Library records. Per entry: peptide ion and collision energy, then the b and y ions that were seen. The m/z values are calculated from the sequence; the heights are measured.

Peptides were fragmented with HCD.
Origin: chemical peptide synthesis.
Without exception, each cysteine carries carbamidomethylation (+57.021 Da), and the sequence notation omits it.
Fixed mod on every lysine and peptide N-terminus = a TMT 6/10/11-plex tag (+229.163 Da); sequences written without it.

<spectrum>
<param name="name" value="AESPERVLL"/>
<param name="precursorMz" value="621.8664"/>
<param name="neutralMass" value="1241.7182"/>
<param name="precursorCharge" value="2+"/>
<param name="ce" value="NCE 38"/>
<mass>132.102 245.186 301.207 344.254 430.250 450.243 499.777 500.355 517.282 556.319 726.451 743.377 813.483 942.525</mass>
<rel>13 24 40 8 67 91 34 30 100 40 24 41 59 21</rel>
<annotation>"y1" "y2" "b1" "y3" "b2" "b6^2+" "b7^2+" "y4" "b3" "b8^2+" "y6" "b5" "y7" "y8"</annotation>
</spectrum>

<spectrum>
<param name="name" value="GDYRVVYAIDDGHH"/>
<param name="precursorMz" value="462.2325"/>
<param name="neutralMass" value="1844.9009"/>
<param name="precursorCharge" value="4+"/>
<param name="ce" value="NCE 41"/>
<mass>147.071 156.077 175.582 233.096 287.192 290.609 293.136 350.157 361.195 402.219 410.729 460.264 465.184 541.795 565.282 577.314 580.211 691.369 693.295 721.383 820.451 919.520 1082.583</mass>
<rel>3 100 3 2 3 2 6 14 76 89 41 90 13 94 8 32 26 1 2 1 1 3 3</rel>
<annotation>"y2^2+" "y1" "y3^2+" "y4^2+" "b1" "y5^2+" "y2" "y3" "b4^2+" "b2" "b5^2+" "b6^2+" "y4" "b7^2+" "b3" "b8^2+" "y5" "b10^2+" "y6" "b4" "b5" "b6" "b7"</annotation>
</spectrum>

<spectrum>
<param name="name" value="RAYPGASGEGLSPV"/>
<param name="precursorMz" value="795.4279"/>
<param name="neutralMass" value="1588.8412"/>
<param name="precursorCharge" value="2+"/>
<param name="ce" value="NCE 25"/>
<mass>215.139 302.171 386.271 457.308 559.793 588.304 620.372 644.846 688.362 736.888 745.373 774.446 845.483 932.515 970.484 1118.579 1133.547 1175.601 1288.685 1375.717</mass>
<rel>70 22 2 1 12 8 11 28 100 3 1 2 3 2 8 4 1 3 15 31</rel>
<annotation>"y2" "y3" "b1" "b2" "b9^2+" "b10^2+" "b3" "b11^2+" "b12^2+" "b13^2+" "y8" "b5" "b6" "b7" "y11" "b9" "y12" "b10" "b11" "b12"</annotation>
</spectrum>

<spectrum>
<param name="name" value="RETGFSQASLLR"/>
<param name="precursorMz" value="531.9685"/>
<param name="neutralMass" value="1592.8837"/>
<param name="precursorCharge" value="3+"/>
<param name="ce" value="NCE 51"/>
<mass>175.119 193.639 244.663 258.161 288.203 308.684 337.195 386.271 401.287 410.729 454.245 488.319 515.314 518.275 540.296 553.793 559.356 616.362 673.383 687.415 774.447 820.451 907.484 1035.542 1079.584</mass>
<rel>100 18 5 6 15 2 14 9 10 8 19 23 2 28 3 5 24 3 9 7 11 4 8 4 3</rel>
<annotation>"y1" "b1^2+" "y4^2+" "b2^2+" "y2" "b3^2+" "b4^2+" "b1" "y3" "b5^2+" "b6^2+" "y4" "b2" "b7^2+" "y10^2+" "b8^2+" "y5" "b3" "b4" "y6" "y7" "b5" "b6" "b7" "y10"</annotation>
</spectrum>

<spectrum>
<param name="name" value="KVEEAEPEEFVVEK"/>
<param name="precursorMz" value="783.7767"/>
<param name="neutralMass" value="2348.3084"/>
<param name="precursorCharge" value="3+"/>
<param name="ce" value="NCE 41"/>
<mass>294.218 343.752 376.276 408.273 472.794 505.318 508.313 572.834 587.428 604.387 621.361 685.882 686.497 703.455 750.403 815.539 823.938 850.524 944.582 979.566 1015.619 1108.609 1144.661 1205.661 1370.757 1499.799</mass>
<rel>13 9 95 52 100 83 54 83 30 79 28 27 8 28 18 12 3 14 22 6 17 2 23 5 2 1</rel>
<annotation>"b1^2+" "b2^2+" "y1" "b3^2+" "b4^2+" "y2" "b5^2+" "b6^2+" "b1" "y3" "b7^2+" "b8^2+" "b2" "y4" "b9^2+" "b3" "b10^2+" "y5" "b4" "y6" "b5" "y7" "b6" "y8" "b8" "b9"</annotation>
</spectrum>

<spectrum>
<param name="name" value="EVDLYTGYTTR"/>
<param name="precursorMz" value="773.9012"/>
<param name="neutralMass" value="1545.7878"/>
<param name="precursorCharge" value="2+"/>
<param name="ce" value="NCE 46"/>
<mass>175.119 276.167 359.213 377.214 458.281 540.278 573.308 597.299 686.392 698.347 849.456 861.410 950.503 974.494 1007.525</mass>
<rel>31 7 44 3 11 1 100 6 32 2 8 1 2 10 3</rel>
<annotation>"y1" "y2" "b1" "y3" "b2" "y4" "b3" "y5" "b4" "y6" "b5" "y7" "b6" "y8" "b7"</annotation>
</spectrum>